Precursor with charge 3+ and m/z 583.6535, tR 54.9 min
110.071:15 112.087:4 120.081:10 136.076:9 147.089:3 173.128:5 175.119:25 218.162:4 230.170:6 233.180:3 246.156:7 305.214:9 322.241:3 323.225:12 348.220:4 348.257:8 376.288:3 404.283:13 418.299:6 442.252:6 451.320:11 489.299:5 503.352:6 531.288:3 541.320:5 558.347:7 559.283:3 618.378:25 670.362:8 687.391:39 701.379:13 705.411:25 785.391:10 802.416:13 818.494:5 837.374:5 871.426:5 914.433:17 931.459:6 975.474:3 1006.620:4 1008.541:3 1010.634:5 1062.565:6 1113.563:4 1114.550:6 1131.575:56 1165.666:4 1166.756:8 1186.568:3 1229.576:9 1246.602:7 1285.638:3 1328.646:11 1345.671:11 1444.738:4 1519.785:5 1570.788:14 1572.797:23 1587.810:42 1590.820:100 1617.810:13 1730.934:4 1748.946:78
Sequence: (+304.21)-VVDSIEDEVQRR [0.99]
Theoretical neutral mass: 1747.9389 Da | Error: -0.1 ppm | Matched intensity: 52% | Bond coverage: 9 of 11 | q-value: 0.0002
Fragment ions:
mz,ion
1748.95,prec
1131.58,y9
687.39,y5
705.41,b4
175.12,y1
618.38,b3
914.43,y7-NH3
802.42,y6
404.28,b1
1345.67,y11
1328.65,y11-NH3
785.39,y6-NH3
1229.58,y10-NH3
305.21,intact tag
670.36,y5-NH3
1246.60,y10
558.35,y4
1114.55,y9-NH3
503.35,b2
931.46,y7
442.25,y3-NH3
1062.57,b7
541.32,y4-NH3
818.49,b5
112.09,imm. R-NH3
1113.56,y9-H2O
376.29,a1

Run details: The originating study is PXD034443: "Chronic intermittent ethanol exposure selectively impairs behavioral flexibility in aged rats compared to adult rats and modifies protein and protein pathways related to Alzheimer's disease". Material from Rattus norvegicus was analysed. Conditions of this sample: material: hippocampus; time: aged (70 weeks old at start); tmt mix: ethanol gavage and water gavage rats; fraction: 12. The protease used was trypsin. MS instrument: Q Exactive HF.